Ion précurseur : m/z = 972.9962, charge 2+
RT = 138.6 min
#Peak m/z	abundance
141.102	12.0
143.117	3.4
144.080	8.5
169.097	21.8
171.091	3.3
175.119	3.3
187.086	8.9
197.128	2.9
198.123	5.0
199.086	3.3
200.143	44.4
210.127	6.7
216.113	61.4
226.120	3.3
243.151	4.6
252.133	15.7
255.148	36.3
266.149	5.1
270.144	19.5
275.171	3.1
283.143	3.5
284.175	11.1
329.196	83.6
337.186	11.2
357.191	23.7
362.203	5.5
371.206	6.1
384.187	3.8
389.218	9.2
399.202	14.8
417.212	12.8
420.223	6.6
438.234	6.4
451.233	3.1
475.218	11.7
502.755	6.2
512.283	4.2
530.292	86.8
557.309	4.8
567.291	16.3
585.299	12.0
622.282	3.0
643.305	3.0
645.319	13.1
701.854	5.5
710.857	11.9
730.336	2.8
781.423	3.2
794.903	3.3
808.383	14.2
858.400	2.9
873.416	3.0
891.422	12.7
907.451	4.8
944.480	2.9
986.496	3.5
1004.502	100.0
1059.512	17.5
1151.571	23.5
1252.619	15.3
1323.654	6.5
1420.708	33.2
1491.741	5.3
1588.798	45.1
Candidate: [Carbamidomethyl]-WLPAPATFPVYDPASGAK
Assignment confidence: 70%
Next best: none in contention
Explained peaks: PA-CO internal = 141.102, PA internal = 169.097, PV internal = 197.128, a(1)+ = 216.113, PAT-H2O internal = 252.133, PAP internal = 266.149, PAT internal = 270.144, y(3)+ = 275.171, a(2)+ = 329.196, PAPA internal = 337.186, b(2)+ = 357.191, y(4)+ = 362.203, PASGA internal = 384.187, PATF internal = 417.212, PAPAT internal = 438.234, PVYD internal = 475.218, y(10)++ = 502.755, y(6)-H2O+ = 512.283, y(6)+ = 530.292, PAPATF internal = 585.299, PVYDPA internal = 643.305, y(7)+ = 645.319, y(14)-H2O++ = 701.854, y(14)++ = 710.857, y(16)++ = 794.903, y(8)+ = 808.383, y(9)+ = 907.451, y(10)-H2O+ = 986.496, y(10)+ = 1004.502, y(11)+ = 1151.571, y(12)+ = 1252.619, y(13)+ = 1323.654, y(14)+ = 1420.708, y(15)+ = 1491.741, y(16)+ = 1588.798

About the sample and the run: Taxon: Mus musculus. Conditions of this sample: genotype: wild type. Enzyme used for proteolysis: trypsin. MS/MS on Q Exactive Plus, fragmentation by HCD.